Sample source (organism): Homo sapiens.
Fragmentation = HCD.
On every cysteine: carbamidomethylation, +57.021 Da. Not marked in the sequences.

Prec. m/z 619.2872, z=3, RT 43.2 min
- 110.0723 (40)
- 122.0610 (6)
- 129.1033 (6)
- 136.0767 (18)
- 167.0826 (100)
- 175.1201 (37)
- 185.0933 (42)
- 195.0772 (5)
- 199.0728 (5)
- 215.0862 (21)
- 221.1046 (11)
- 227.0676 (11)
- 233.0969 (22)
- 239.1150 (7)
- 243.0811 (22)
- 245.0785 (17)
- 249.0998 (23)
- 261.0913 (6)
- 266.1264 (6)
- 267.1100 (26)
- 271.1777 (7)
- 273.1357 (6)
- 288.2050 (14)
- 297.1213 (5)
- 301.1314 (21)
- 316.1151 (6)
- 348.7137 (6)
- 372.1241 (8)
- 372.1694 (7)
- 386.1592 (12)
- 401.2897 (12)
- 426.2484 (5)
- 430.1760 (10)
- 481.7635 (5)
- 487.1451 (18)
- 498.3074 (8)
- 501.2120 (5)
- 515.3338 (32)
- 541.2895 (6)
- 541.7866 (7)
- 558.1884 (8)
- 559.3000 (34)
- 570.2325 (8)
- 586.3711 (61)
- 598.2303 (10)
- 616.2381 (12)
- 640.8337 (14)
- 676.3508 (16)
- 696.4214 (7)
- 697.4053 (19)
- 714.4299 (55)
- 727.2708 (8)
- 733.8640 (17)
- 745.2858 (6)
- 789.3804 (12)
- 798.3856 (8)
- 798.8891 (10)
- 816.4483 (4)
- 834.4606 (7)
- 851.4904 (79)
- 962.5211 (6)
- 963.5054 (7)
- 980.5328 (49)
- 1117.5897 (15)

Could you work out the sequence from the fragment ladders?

Precursor neutral mass is 1854.840 Da (m/z 619.2872, charge state 3+).

y series read C-terminus first; origin at water plus a proton (19.018):
y1 175.1201: +156.1023 = R
y2 288.2050: +113.0849 = L/I
y3 401.2897: +113.0847 = L/I
y4 515.3338: +114.0441 = N
y5 586.3711: +71.0373 = A
y6 714.4299: +128.0588 = Q
y7 851.4904: +137.0605 = H
y8 980.5328: +129.0424 = E
y9 1117.5897: +137.0569 = H
Going from the last y ion to the whole peptide (MH+): 738.26 = a gap (residues unknown)

Putting the steps together: <738.26>HEHQANLLR. This is not a full sequence. Each L may be isoleucine.

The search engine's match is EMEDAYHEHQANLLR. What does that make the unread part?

Gap 738.26 -> EMEDAY (738.253)
Its calculated mass is 1854.832 Da, and the precursor gives 1854.840.

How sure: very strong, 99%
Matched peaks:
110.0723 immonium H
136.0767 immonium Y
175.1201 y_1+
227.0676 internal ED-H2O
233.0969 a_2+
239.1150 internal HE-CO
243.0811 b_2-H2O+
245.0785 internal ED
249.0998 internal HE-H2O
261.0913 b_2+
266.1264 internal HQ
267.1100 internal HE
271.1777 y_2-NH3+
273.1357 internal YH-CO
288.2050 y_2+
301.1314 internal YH
316.1151 internal EDA
372.1241 b_3-H2O+
372.1694 internal AYH
401.2897 y_3+
426.2484 y_7++
430.1760 internal YHE
481.7635 y_8-H2O++
498.3074 y_4-NH3+
501.2120 internal AYHE
515.3338 y_4+
558.1884 b_5-H2O+
559.3000 y_9++
586.3711 y_5+
640.8337 y_10++
676.3508 y_11++
697.4053 y_6-NH3+
714.4299 y_6+
733.8640 y_12++
789.3804 y_13-H2O++
798.3856 y_13++
798.8891 y_13++ isotope
834.4606 y_7-NH3+
851.4904 y_7+
962.5211 y_8-H2O+
963.5054 y_8-NH3+
980.5328 y_8+
1117.5897 y_9+